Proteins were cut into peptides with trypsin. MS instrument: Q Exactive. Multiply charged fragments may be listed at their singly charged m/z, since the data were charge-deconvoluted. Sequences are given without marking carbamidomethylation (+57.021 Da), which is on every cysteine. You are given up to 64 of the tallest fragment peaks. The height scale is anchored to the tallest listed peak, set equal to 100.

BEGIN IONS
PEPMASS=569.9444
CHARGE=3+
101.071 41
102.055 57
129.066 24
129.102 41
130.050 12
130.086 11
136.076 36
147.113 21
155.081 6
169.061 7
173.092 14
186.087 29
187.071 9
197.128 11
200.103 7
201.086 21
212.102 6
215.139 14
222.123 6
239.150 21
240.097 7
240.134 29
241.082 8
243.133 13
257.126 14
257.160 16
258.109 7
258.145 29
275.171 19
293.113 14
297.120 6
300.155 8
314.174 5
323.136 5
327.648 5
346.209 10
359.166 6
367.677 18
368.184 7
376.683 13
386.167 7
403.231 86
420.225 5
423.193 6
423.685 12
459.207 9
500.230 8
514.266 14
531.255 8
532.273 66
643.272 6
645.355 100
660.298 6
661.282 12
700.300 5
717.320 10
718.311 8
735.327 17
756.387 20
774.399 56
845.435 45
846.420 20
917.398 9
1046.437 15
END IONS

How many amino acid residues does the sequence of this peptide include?
Peptide length = 15 residues.

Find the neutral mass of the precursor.
Multiplying (m/z − 1.00728) by 3 gives a neutral mass of 1706.811 Da.

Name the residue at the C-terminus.
K, that is, lysine.

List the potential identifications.
1. QKYEEGQAELEGAQK | 0.99

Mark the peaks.
147.113: y1 | 275.171: y2 | 346.209: y3 | 403.231: y4 | 532.273: y5 | 645.355: y6 | 774.399: y7 | 845.435: y8 | 257.160: b2 | 420.225: b3 | 735.327: b6 | 129.102: y1-H2O | 130.086: y1-NH3 | 258.145: y2-NH3 | 514.266: y5-H2O | 314.174: y6-H2O^2+ | 756.387: y7-H2O | 239.150: b2-H2O | 240.134: b2-NH3 | 531.255: b4-H2O | 660.298: b5-H2O | 661.282: b5-NH3 | 718.311: b6-NH3 | 359.166: b6-H2O^2+ | 423.193: b7-H2O^2+ | 423.685: b7-NH3^2+ | 917.398: b8-NH3 | 459.207: b8-NH3^2+ | 1046.437: b9-NH3 | 101.071: a1 | 129.066: internal GA | 169.061: internal EG-H2O | 173.092: internal AE-CO | 186.087: internal GQ | 187.071: internal EG | 200.103: internal QA | 201.086: internal AE | 215.139: internal EL-CO | 240.097: internal EGA-H2O | 243.133: internal EL | 257.126: internal GQA | 258.109: internal EGA | 293.113: internal YE | 300.155: internal LEG | 386.167: internal EGQA | 102.055: E immonium | 136.076: Y immonium

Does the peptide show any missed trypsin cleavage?
1 found, after K2.

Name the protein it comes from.
Myosin heavy chain, fast skeletal muscle (zgc:66156, A0AB32TF38), residues 1461 to 1475; number of other genes with the same peptide: 9.

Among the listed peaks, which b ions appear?
b2, b3 and b6.